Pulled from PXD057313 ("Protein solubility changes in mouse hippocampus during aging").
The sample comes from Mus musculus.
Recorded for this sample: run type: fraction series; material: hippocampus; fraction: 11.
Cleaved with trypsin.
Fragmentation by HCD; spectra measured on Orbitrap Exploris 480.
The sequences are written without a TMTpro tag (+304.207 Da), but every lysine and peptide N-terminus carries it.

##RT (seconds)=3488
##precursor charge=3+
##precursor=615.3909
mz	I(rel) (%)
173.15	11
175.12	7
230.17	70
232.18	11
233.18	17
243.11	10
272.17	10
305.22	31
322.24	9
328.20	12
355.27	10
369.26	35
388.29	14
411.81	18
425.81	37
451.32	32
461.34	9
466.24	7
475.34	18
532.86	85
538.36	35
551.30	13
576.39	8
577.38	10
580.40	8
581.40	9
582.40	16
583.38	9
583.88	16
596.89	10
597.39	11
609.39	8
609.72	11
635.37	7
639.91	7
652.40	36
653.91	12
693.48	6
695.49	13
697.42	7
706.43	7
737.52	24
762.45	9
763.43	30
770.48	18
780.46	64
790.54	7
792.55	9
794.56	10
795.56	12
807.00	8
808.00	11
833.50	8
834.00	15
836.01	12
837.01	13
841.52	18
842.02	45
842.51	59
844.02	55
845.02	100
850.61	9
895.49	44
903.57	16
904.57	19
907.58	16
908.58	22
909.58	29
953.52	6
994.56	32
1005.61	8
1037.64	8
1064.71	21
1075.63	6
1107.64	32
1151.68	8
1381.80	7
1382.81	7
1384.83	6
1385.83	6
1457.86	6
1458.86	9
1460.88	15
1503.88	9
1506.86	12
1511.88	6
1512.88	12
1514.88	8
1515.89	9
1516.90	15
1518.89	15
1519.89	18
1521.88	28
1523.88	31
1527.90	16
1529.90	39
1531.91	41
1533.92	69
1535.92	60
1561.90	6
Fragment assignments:
mz,ion
305.22,tag ion
369.26,b1^2
425.81,b2^2
451.32,y1
475.34,b3^2
532.86,b4^2
538.36,y2
596.89,b5^2
597.39,b5^2 isotope
609.39,parent-H2O^3
609.72,parent-NH3^3
635.37,y3-NH3
652.40,y3
653.91,b6^2
697.42,b7^2
737.52,b1
762.45,y4-H2O
763.43,y4-NH3
780.46,y4
850.61,b2
895.49,y5
994.56,y6
1064.71,b4
1107.64,y7
Suggested sequence: KIVDQNSK
ID confidence: 0.99
Lower-ranked matches: none found
Modified residues: only the fixed ones
Formula: C63[13C]21H145N15[15N]6O23
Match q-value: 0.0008
Protein: Carboxypeptidase E (Cpe, Q00493)
Residues: 217-224
Protein's organism: Mus musculus
Order not fixed by the main ion series: none